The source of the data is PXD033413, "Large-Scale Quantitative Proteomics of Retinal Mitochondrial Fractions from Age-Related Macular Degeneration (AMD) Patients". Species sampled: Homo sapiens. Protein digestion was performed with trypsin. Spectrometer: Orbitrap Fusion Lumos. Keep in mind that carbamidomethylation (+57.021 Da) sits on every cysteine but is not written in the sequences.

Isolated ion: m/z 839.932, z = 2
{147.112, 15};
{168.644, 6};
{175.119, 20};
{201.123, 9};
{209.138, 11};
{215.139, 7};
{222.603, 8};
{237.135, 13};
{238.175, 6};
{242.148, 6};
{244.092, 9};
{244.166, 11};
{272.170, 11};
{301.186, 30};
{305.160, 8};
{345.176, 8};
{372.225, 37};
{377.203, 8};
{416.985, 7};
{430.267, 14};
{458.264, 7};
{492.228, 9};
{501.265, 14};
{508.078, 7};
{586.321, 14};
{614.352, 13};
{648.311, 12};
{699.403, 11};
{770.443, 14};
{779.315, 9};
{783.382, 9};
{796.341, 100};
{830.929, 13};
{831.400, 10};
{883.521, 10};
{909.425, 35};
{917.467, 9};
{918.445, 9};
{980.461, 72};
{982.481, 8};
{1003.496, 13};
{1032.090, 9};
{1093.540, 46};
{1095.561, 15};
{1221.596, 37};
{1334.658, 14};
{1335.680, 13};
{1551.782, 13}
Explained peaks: y1 +R at 175.119, y7 at 796.341, y8 +L at 909.425, y9 +A at 980.461, y10 +I at 1093.540, y11 +Q at 1221.596, b3 +KTD at 345.176, b4 +I at 458.264, b5 +Q at 586.321, b6 +I at 699.403, b7 +A at 770.443, b8 +L at 883.521, y7-NH3 at 779.315, b7-NH3^2+ at 377.203, a4 at 430.267, precursor-H2O^2+ at 830.929, internal IQ at 242.148
ID: KTDIQIALPSGCYGR
Posterior probability: 99%
Modified residues: only the fixed ones
Molecular formula: C72H119N21O23S
Calculated mass: 1677.8508 Da
Bonds covered: 7 of 14
Source protein: Deoxyuridine 5'-triphosphate nucleotidohydrolase, mitochondrial (DUT, P33316)
Residues: 155-169
Measured neutral mass: 1677.849 Da
Residues the ladder does not order: K1-D3, P9-G14